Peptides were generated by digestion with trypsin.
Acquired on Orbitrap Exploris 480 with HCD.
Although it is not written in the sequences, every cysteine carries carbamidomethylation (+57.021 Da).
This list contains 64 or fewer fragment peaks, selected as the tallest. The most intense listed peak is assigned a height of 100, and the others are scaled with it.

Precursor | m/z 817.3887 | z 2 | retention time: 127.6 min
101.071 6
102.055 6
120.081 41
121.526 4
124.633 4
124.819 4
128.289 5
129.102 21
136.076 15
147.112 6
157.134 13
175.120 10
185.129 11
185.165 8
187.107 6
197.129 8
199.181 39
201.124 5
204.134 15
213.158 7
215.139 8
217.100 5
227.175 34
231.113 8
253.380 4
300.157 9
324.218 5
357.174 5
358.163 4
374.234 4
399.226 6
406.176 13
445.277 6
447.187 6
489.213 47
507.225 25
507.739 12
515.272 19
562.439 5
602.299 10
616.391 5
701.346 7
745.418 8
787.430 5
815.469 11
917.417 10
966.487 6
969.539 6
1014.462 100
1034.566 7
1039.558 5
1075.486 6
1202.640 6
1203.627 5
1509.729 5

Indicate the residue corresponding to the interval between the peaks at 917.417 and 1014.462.
The observed gap, 97.045, agrees with the residue mass of proline (P), 97.053.

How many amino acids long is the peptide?
The peptide is 14 residues long.

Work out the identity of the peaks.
{"y1 +R": 175.12, "y4 +PGW": 515.27, "y6 +GE": 701.35, "y8 +SE": 917.42, "y9 +P": 1014.46, "y9^2": 507.74, "b3 +[Gln->pyro-Glu]-QFF": 406.18, "b4 +T": 507.23, "b4-18": 489.21, "b5-18": 602.30, "a2": 231.11, "int. TL-18": 197.13, "int. TL": 215.14, "int. TLPS": 399.23, "imm(Q)": 101.07, "imm(E)": 102.06, "imm(F)": 120.08}

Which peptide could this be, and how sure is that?
  [Gln->pyro-Glu]-QFFTLPSEGEPGWR (confidence 99%)

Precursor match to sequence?
The m/z should be 817.3859 in theory, so the error is +3.4 ppm.